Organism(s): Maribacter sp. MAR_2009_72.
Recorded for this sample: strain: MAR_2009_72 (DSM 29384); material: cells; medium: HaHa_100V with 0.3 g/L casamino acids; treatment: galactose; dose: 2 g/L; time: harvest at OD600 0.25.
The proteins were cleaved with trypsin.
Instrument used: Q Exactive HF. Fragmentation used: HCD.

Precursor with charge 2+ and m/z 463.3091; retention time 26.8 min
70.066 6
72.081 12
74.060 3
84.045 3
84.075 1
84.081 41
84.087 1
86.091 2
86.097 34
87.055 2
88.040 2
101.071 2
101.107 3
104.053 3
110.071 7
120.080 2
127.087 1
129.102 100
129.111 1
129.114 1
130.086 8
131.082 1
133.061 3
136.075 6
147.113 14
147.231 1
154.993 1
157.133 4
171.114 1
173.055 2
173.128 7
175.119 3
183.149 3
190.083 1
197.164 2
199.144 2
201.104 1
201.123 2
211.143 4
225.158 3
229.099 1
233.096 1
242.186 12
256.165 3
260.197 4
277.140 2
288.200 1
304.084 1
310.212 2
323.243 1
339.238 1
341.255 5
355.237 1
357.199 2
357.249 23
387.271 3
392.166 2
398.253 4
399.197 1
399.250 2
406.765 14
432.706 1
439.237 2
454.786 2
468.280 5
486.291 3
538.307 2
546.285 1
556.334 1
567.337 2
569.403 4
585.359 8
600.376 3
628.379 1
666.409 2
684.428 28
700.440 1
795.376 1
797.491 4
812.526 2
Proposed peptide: LKVVEPLK 99%
Precursor mass error: +3.1 ppm | Share of listed intensity explained: 75% | Backbone bonds with an ion: 7 of 7 | Order not shown by the fragments: none
Labelled peaks: y1 +K = 147.113; y2 +L = 260.197; y3 +P = 357.249; y4 +E = 486.291; y5 +V = 585.359; y6 +V = 684.428; y7 +K = 812.526; y7(2+) = 406.765; b2 +LK = 242.186; b3 +V = 341.255; y1-H2O = 129.102; y1-NH3 = 130.086; y3-H2O = 339.238; y4-H2O = 468.280; y7-NH3(2+) = 398.253; b2-NH3 = 225.158; b3-H2O = 323.243; int PL-CO = 183.149; int VV = 199.144; int PL = 211.143; immonium P = 70.066; immonium V = 72.081; immonium E-H2O = 84.045; immonium K-NH3 = 84.081; immonium L/I = 86.097; immonium K = 101.107